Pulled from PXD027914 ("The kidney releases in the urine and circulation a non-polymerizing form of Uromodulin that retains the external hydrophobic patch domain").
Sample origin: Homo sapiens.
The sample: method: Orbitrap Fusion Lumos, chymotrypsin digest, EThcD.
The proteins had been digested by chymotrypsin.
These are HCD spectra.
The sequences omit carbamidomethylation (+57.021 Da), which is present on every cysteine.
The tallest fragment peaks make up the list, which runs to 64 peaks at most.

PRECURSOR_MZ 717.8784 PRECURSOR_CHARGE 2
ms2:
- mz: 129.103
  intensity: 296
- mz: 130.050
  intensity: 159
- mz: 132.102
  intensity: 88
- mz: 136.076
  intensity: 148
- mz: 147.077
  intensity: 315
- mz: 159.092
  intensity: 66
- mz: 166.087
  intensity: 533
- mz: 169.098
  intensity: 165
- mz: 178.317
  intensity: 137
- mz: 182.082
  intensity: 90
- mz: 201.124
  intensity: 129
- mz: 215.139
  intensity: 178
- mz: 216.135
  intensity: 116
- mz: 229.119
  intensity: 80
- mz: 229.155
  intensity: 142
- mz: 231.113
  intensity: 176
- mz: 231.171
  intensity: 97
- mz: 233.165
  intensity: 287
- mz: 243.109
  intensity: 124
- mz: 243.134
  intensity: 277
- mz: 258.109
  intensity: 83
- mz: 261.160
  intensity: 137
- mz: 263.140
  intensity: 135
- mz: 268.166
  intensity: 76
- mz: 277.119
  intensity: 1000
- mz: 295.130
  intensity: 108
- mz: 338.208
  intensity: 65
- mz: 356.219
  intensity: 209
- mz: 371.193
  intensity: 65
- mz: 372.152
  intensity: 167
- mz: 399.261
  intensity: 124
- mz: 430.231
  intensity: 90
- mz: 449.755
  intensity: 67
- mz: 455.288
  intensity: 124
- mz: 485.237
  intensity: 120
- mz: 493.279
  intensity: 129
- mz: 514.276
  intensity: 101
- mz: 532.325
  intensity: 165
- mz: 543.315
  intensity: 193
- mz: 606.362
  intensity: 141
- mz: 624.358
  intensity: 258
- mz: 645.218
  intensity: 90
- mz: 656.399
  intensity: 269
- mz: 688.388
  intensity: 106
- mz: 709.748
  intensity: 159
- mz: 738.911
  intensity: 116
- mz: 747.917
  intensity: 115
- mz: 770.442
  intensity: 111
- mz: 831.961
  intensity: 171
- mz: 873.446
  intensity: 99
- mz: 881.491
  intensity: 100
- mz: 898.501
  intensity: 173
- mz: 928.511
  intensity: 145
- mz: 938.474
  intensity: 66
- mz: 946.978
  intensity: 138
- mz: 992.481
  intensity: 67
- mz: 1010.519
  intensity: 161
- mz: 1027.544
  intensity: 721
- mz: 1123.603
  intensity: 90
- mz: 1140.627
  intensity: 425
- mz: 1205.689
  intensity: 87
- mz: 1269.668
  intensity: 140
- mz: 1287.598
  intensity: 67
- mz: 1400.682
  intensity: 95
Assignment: SKVDLLNQEIEF
Conf.: 99%
Other candidates: -
Modified residues: none
Formula: C64H103N15O22
Calculated mass: 1433.7402 Da
Precursor mass error: +1.4 ppm
Backbone bonds with an ion: 9 of 11
From protein: Keratin, type II cytoskeletal 2 epidermal (KRT2, P35908)
Location: 301-312
Precursor neutral mass: 1433.742 Da
Cleavage: one end was not made by the enzyme
Ions assigned:
ion	m/z
y(1)	166.087
y(2)	295.130
b(2)	216.135
b(4)	430.231
b(5)	543.315
b(6)	656.399
b(7)	770.442
b(8)	898.501
b(8)(2+)	449.755
b(9)	1027.544
b(9)(2+)	514.276
b(10)	1140.627
b(11)	1269.668
y(2)-H2O	277.119
b(9)-NH3	1010.519
b(10)-NH3	1123.603
int(QEI)	371.193
int(NQE)	372.152
int(LNQE)	485.237